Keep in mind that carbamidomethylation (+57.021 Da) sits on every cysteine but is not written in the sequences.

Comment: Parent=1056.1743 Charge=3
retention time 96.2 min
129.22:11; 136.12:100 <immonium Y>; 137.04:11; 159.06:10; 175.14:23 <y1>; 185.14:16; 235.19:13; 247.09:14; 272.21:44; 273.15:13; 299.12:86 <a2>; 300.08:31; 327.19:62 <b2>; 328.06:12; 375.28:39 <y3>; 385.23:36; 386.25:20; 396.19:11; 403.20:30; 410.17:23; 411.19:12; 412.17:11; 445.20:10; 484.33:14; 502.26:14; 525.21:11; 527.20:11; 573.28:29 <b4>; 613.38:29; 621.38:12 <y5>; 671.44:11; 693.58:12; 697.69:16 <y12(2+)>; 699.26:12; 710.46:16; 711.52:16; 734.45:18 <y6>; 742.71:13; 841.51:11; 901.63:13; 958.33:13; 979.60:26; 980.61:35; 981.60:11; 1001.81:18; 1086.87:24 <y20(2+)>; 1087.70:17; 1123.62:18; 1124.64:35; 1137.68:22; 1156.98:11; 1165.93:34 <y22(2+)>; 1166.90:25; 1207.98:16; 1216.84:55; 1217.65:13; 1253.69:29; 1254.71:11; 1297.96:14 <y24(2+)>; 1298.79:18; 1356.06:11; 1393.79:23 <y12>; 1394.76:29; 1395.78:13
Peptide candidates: {"YYMDYTGTGNSLNVGHPHALQLIMDSLR": "90%"}
Mods: none; Calculated mass: 3165.5012 Da; Bonds covered: 9 of 27; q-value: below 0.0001; Protein's organism: Mycolicibacterium smegmatis; Measured neutral mass: 3165.501 Da; Order not fixed by the main ion series: M3-D4, Y5-T6, G7-T8, G9-H16, P17-L22, M24-D25, S26-L27

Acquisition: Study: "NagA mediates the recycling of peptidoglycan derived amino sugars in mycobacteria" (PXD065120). The sample is from Mycolicibacterium smegmatis. Enzyme used for proteolysis: trypsin. Source instrument: Orbitrap Fusion. The fragment scans are low resolution (about ±0.5 m/z).